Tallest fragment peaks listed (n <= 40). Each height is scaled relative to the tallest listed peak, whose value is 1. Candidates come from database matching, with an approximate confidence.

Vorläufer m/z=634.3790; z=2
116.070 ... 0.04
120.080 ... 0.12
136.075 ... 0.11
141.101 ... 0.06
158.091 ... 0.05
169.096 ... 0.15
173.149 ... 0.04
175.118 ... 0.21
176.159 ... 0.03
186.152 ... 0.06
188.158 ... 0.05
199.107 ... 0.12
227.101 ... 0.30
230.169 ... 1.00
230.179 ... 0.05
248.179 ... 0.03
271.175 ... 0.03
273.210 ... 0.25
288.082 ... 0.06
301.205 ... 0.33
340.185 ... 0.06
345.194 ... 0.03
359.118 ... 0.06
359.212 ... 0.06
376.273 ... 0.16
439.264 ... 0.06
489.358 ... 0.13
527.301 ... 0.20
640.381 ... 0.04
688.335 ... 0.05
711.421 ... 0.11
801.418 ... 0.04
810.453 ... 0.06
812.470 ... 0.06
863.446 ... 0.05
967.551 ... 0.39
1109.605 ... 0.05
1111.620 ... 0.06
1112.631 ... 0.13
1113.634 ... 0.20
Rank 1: (tmt)-APELATPAIR (firm, 99%)
Elemental formula: C54[13C]4H99N14[15N]O16 | Share of listed intensity explained: 55% | Cleavages seen: 6 of 9 | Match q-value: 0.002 | Observed mass: 1266.743 Da
Assigned peaks: 230.169: intact tag, 967.551: y(9), 301.205: b(1), 273.210: a(1), 175.118: y(1), 527.301: b(3), 711.421: b(5), 439.264: y(4)-NH3, 812.470: b(6), 340.185: int(PEL), 158.091: y(1)-NH3, 640.381: b(4), 271.175: y(2)-NH3

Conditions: Organisms in this study: Mus musculus and Rattus norvegicus. The study asks how soluble guanylyl cyclase (GC1) alpha subunit transfers nitrosothiols to other proteins (transnitrosation) under oxidative stress, including to oxidized thioredoxin 1 and RhoA. Cysteine S-nitrosation targets were identified by TMT-labelled quantitative proteomics with biotin-switch enrichment of modified peptides. Protease for the digest: trypsin. Acquired on Q Exactive HF.